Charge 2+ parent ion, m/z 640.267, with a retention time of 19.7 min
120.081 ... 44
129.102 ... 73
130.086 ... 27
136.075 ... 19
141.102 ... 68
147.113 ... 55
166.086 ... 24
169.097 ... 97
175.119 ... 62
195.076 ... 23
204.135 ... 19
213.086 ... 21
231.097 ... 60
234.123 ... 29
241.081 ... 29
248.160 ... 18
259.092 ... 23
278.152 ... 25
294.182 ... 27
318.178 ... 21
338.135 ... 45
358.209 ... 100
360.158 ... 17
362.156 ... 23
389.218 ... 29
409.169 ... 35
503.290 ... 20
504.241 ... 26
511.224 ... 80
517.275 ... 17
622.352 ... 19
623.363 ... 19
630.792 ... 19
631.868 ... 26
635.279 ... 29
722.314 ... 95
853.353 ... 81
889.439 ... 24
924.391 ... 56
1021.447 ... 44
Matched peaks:
y1 +K 147.113
y2 +G 204.135
y3 +N 318.178
y4 +A 389.218
y5 +D 504.241
y6 +M 635.279
y7 +S 722.314
y8 +M 853.353
y9 +A 924.391
y10 +P 1021.447
y10++ 511.224
b2 +EE 259.092
y1-H2O 129.102
y1-NH3 130.086
b2-H2O 241.081
b3-H2O 338.135
b4-H2O 409.169
a2 231.097
internal PA-CO 141.102
internal PA 169.097
Sequence: EEPAMSMDANGK
Reliability: probable
Modifications: none
Monoisotopic mass: 1278.5220 Da
Intensity explained: 63%
Backbone bonds with an ion: 10 of 11
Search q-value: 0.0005
Source protein: Coatomer subunit beta' (COPB2, P35606)
Position in protein: 302-313
Order not fixed by the main ion series: none

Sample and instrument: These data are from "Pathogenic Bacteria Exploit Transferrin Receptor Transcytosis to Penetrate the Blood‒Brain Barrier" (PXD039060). Organism: Homo sapiens. Experimental condition: strain: HBMEC (human brain microvascular endothelial cells). Proteolysis: trypsin. Mass spectrometer Q Exactive HF, fragmentation HCD.